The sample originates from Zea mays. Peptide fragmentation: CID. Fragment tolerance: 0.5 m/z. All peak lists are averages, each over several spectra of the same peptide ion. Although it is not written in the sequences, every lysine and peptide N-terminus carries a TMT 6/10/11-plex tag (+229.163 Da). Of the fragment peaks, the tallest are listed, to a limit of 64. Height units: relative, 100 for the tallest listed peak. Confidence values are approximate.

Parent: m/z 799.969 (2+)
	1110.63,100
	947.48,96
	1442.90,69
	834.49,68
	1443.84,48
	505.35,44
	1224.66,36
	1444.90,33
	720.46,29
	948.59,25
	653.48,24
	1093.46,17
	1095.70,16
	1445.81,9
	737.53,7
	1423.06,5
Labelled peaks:
505.35: b2
720.46: b4
834.49: b5
947.48: b6
1110.63: b7
1093.46: b7-17
948.59: b6 isotope
Candidate: FQNTNLYLK
ID confidence: near certain
Other candidates: none close
Elemental formula: C69[13C]8H121N15[15N]2O19; Share of listed intensity explained: 61%; Bonds covered: 5 of 8